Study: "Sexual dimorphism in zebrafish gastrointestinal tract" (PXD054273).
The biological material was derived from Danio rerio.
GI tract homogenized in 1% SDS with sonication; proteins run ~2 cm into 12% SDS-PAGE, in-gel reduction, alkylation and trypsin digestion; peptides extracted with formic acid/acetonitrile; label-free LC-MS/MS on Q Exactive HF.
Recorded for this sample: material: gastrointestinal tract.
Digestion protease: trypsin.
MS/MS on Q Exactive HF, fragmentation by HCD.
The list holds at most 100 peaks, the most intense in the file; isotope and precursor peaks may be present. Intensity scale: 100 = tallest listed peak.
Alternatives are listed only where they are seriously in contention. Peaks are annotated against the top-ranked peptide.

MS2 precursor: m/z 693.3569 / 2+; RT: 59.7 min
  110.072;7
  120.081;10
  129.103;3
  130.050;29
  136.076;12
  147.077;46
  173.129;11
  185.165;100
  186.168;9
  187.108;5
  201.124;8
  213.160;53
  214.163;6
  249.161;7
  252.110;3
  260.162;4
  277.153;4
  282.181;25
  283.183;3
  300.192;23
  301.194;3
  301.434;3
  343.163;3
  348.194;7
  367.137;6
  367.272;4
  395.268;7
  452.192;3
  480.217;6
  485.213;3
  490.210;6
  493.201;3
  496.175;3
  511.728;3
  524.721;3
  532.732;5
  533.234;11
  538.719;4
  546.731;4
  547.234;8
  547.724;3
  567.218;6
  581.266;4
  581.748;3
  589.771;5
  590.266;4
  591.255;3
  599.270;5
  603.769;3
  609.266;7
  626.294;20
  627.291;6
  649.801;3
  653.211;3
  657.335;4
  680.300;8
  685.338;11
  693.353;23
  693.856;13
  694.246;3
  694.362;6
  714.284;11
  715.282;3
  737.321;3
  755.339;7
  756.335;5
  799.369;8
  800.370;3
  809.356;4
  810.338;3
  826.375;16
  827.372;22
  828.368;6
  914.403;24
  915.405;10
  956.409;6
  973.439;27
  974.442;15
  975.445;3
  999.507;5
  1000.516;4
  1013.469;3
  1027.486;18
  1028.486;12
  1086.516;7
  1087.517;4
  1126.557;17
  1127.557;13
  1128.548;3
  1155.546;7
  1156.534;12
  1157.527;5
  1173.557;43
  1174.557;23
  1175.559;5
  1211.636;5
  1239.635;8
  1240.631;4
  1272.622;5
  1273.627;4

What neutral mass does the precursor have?
1384.699 Da, from (m/z − 1.00728) × 2.

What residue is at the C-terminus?
Q (glutamine).

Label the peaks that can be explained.
* 110.072 = imm H
* 120.081 = imm F
* 130.050 = y1-NH3
* 147.077 = y1
* 173.129 = internal SL-CO
* 185.165 = a2
* 186.168 = a2 isotope
* 187.108 = internal VS
* 201.124 = internal SL
* 213.160 = b2
* 214.163 = b2 isotope
* 252.110 = internal HN
* 260.162 = y2
* 282.181 = b3-H2O
* 283.183 = b3-H2O isotope
* 300.192 = b3
* 301.194 = b3 isotope
* 343.163 = internal NDL
* 348.194 = internal SLF
* 367.137 = internal HND
* 395.268 = b4-H2O
* 452.192 = internal AEHN
* 485.213 = internal FAEH
* 609.266 = y5-NH3
* 626.294 = y5
* 627.291 = y5 isotope
* 737.321 = y6-H2O
* 755.339 = y6
* 809.356 = y7-NH3
* 826.375 = y7
* 956.409 = y8-NH3
* 973.439 = y8
* 974.442 = y8 isotope
* 975.445 = y8 2nd isotope
* 1086.516 = y9
* 1087.517 = y9 isotope
* 1126.557 = b10
* 1127.557 = b10 isotope
* 1155.546 = y10-H2O
* 1156.534 = y10-NH3
* 1173.557 = y10
* 1174.557 = y10 isotope
* 1175.559 = y10 2nd isotope
* 1239.635 = b11
* 1240.631 = b11 isotope
* 1272.622 = y11
* 1273.627 = y11 isotope

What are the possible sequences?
{"IVSLFAEHNDLQ": "99%"}

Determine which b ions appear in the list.
b2, b3, b10 and b11.

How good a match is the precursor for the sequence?
The calculated m/z is 693.3566, so the error is +0.4 ppm.

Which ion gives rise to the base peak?
The peak at m/z 185.165 comes from a2, that is, the first 2 residues (IV), charge 1+, minus CO.

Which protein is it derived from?
Eukaryotic translation initiation factor 2 subunit 3 (eif2s3, F1QGW6), residues 318 to 329.